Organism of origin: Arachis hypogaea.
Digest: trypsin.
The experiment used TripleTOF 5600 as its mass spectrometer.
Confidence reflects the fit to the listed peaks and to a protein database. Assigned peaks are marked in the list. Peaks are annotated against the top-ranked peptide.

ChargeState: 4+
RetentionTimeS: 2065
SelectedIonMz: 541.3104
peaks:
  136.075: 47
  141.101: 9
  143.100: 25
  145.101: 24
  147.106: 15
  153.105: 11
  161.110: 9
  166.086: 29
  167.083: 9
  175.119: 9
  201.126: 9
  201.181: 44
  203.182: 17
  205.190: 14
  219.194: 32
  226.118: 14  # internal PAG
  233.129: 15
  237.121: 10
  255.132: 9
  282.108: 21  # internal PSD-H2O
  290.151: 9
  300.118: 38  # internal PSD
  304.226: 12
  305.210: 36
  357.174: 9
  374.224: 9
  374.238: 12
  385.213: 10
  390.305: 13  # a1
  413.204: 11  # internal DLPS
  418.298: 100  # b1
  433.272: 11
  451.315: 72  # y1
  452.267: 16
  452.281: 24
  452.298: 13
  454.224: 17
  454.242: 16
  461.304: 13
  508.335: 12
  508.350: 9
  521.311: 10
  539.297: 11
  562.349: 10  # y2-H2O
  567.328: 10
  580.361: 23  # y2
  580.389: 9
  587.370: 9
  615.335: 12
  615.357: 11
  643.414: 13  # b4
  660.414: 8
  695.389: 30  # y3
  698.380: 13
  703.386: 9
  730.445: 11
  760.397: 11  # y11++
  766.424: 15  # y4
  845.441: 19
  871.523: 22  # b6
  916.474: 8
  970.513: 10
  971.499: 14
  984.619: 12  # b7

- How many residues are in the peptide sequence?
  15 residues.

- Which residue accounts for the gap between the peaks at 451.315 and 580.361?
  The observed gap, 129.046, agrees with the residue mass of glutamate (E), 129.043.

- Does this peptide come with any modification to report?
  Yes, report an iTRAQ 8-plex tag on the N-terminus and an iTRAQ 8-plex tag on K15.

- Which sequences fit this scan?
  1) [+304.2054]-IPAGLDLPSDIADEK[+304.2054] (confident)

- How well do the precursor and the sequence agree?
  Against the calculated m/z of 541.3096, the error is +1.5 ppm.

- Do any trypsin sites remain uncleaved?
  None were missed.

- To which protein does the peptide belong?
  Phosphoglycerate mutase-like protein (Ahy_A07g033346, A0A445C914), residues 341 to 355 (shared; other genes: 1).